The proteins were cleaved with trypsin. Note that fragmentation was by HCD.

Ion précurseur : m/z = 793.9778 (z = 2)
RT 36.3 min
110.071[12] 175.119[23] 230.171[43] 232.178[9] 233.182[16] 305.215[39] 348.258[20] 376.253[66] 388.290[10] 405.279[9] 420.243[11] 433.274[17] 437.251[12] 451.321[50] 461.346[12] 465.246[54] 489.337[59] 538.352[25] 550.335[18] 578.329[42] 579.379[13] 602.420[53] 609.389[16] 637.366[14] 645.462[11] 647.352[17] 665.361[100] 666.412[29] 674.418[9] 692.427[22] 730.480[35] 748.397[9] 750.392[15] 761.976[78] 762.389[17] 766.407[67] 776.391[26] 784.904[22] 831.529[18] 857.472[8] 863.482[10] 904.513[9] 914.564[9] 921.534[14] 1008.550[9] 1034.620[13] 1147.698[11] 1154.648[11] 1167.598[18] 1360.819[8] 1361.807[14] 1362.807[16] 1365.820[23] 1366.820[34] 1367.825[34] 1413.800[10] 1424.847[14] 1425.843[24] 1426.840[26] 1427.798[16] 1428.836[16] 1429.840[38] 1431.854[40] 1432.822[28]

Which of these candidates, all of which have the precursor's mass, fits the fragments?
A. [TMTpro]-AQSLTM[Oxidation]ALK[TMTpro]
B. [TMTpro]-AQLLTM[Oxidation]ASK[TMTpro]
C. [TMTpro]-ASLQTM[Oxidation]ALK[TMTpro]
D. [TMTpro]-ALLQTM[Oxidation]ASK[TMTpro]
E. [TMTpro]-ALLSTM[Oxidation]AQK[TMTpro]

D

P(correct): 99%
Peak identities: 305.215 -> whole tag | 348.258 -> a1 | 376.253 -> b1 | 451.321 -> y1 | 461.346 -> a2 | 489.337 -> b2 | 538.352 -> y2 | 602.420 -> b3 | 609.389 -> y3 | 692.427 -> y4-CH4SO | 730.480 -> b4 | 761.976 -> parent-CH4SO++ | 831.529 -> b5 | 857.472 -> y5 | 914.564 -> b6-CH4SO | 921.534 -> y6-CH4SO | 1034.620 -> y7-CH4SO | 1147.698 -> y8-CH4SO